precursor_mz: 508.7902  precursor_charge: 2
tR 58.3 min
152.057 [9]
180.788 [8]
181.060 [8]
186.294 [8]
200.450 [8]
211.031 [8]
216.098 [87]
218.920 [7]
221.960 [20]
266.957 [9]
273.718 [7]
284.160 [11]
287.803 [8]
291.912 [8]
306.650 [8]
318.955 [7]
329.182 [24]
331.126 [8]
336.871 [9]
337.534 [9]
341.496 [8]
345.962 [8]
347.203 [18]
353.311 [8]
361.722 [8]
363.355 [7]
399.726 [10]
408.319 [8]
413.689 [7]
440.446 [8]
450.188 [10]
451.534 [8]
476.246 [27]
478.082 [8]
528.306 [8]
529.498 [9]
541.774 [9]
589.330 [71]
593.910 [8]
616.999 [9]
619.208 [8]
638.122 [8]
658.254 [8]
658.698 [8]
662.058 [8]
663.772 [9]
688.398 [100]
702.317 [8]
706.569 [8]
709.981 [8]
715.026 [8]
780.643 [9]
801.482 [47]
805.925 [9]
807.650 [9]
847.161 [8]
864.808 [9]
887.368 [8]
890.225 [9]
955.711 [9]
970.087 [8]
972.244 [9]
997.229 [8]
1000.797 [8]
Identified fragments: 347.20 [y3+ +ATR] | 476.25 [y4+ +E] | 589.33 [y5+ +L] | 688.40 [y6+ +V] | 801.48 [y7+ +I] | 216.10 [b2+ +TN] | 329.18 [b3+ +I]
First choice: TNIVLEATR (very strong)
Mods: none | Chemical formula: C43H77N13O15 | Monoisotopic mass: 1015.5662 Da | Precursor mass error: -0.4 ppm | Share of listed intensity explained: 44% | Protein match: Allene oxide cyclase barrel-like domain-containing protein (CHLRE_01g045200v5, A8HMY6) | Location: 154-162 | Taxon: Chlamydomonas reinhardtii | Neutral mass: 1015.566 Da

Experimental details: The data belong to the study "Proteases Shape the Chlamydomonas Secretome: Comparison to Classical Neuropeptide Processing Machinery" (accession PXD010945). The specimen is from Chlamydomonas reinhardtii. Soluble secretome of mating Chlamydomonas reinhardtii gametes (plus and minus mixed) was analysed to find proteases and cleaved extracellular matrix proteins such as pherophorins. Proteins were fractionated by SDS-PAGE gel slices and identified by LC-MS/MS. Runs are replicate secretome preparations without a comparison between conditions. Experimental condition: material: soluble secretome of mating gametes; extract: SDS-PAGE gel slice, tryptic digest. Digested with trypsin. Source instrument: Orbitrap Fusion.